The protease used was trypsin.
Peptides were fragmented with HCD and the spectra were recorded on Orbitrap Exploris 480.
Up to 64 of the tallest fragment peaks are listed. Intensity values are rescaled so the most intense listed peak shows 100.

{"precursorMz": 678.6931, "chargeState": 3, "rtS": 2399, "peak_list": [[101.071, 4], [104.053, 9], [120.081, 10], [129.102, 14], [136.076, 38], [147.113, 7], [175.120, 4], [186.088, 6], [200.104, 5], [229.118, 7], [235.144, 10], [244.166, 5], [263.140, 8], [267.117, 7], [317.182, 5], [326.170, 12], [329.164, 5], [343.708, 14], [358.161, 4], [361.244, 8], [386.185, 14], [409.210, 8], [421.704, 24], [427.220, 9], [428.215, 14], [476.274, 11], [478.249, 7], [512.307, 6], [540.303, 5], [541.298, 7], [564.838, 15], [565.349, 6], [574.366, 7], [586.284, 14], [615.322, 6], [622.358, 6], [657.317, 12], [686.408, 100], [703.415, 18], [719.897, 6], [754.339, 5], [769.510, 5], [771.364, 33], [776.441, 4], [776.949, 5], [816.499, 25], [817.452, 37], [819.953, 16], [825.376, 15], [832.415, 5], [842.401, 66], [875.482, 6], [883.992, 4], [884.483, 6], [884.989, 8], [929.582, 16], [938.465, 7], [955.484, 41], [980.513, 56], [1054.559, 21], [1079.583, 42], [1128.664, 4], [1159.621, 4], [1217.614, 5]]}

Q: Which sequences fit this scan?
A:
1. KDDNIANAIVYMPLDTLK (confidence 99%)

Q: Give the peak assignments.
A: 147.113 -> y1, 361.244 -> y3, 476.274 -> y4, 686.408 -> y6, 343.708 -> y6++, 817.452 -> y7, 980.513 -> y8, 1079.583 -> y9, 586.284 -> b5, 657.317 -> b6, 329.164 -> b6++, 771.364 -> b7, 386.185 -> b7++, 842.401 -> b8, 421.704 -> b8++, 955.484 -> b9, 478.249 -> b9++, 1054.559 -> b10, 1217.614 -> b11, 129.102 -> y1-H2O, 754.339 -> b7-NH3, 825.376 -> b8-NH3, 938.465 -> b9-NH3, 186.088 -> int. AN, 229.118 -> int. LD, 235.144 -> int. VY-CO, 263.140 -> int. VY, 326.170 -> int. PLD, 427.220 -> int. PLDT, 540.303 -> int. PLDTL, 104.053 -> imm. M, 136.076 -> imm. Y